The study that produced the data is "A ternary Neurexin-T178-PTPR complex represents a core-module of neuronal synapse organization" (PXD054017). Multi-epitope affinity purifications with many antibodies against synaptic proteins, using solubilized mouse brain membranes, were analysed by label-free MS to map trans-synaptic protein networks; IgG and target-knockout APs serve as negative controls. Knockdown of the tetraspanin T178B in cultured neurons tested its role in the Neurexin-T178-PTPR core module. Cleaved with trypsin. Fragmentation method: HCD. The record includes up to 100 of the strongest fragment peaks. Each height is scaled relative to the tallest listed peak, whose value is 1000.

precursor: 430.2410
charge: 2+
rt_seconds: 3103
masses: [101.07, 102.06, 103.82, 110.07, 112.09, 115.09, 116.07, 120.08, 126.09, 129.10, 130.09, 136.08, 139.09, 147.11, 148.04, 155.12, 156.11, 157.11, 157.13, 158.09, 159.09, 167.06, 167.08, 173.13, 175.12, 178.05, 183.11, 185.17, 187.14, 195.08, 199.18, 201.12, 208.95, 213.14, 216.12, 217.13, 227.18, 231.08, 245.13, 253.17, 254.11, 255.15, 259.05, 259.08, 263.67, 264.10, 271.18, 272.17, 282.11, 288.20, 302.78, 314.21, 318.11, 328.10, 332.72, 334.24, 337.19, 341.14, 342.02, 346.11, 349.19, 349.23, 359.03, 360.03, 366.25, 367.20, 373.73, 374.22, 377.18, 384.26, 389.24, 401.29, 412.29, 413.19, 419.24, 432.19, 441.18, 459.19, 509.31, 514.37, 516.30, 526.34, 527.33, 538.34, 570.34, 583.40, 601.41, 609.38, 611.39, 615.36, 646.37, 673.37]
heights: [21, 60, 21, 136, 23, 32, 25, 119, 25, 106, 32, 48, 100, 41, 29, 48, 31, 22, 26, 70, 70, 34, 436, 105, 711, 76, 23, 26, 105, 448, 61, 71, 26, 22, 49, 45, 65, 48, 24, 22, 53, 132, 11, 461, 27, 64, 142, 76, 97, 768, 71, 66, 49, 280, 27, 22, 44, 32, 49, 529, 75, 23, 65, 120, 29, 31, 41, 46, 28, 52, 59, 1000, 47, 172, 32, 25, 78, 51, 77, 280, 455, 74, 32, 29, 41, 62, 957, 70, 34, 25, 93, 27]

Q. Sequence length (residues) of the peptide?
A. 7 residues long.

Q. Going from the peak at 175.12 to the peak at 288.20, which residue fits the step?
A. Taking the difference yields 113.08, in agreement with leucine or isoleucine (L/I), residue mass 113.08.

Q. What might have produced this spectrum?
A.
* Q[Ammonia-loss]M[Oxidation]SLLLR, probability 90%

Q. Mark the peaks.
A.
- immonium R-NH3, 112.09
- y1-H2O, 157.11
- y1-NH3, 158.09
- int SL-CO, 173.13
- y1, 175.12
- int SL-H2O, 183.11
- b2-CH4SO, 195.08
- int LL-CO, 199.18
- int SL, 201.12
- int LL, 227.18
- a2, 231.08
- b2, 259.08
- y2-NH3, 271.18
- b3-CH4SO, 282.11
- y2, 288.20
- int SLL, 314.21
- a3, 318.11
- b3-H2O, 328.10
- b3, 346.11
- y3-NH3, 384.26
- y3, 401.29
- b4-H2O, 441.18
- b4, 459.19
- y4, 514.37
- y5-H2O, 583.40
- y5, 601.41

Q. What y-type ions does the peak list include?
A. y1, y2, y3, y4 and y5.

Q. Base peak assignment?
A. The identity of the m/z 401.29 peak is y3: the last 3 residues (LLR), charge 1+.

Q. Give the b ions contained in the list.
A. b2, b3 and b4.

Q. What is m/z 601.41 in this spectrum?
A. mz=601.41; ion=y5; description=the last 5 residues (SLLLR), charge 1+